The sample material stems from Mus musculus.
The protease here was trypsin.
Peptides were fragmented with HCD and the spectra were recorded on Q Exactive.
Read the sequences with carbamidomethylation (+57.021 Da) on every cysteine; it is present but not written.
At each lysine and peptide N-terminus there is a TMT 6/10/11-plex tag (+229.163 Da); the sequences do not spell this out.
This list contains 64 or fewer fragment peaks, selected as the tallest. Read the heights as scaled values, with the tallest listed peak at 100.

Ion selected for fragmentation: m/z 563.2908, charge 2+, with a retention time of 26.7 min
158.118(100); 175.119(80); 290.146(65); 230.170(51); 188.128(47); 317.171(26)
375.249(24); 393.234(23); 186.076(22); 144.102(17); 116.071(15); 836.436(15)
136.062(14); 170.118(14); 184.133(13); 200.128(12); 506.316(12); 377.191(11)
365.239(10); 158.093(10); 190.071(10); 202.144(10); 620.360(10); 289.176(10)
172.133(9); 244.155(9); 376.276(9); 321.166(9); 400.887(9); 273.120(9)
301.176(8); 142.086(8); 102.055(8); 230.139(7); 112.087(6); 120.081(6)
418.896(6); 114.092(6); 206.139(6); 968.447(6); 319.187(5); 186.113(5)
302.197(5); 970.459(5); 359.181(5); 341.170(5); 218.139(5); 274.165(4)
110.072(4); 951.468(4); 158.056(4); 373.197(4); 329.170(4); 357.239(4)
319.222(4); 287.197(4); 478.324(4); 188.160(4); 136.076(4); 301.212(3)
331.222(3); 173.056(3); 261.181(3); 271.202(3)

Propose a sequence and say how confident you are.
YLNTDDR
Probability correct: 0.95

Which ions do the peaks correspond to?
175.12: y1 +R, 290.15: y2 +D, 393.23: b1 +Y, 506.32: b2 +L, 620.36: b3 +N, 836.44: b5 +TD, 951.47: b6 +D, 158.09: y1-NH3, 273.12: y2-NH3, 365.24: a1, 478.32: a2, 112.09: imm(R-NH3), 136.08: imm(Y), 230.17: intact tag

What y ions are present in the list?
y1 and y2.

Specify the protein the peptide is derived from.
N-acyl-phosphatidylethanolamine-hydrolyzing phospholipase D (Napepld, Q8BH82), residues 385 to 391.

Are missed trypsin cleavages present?
Count: 0.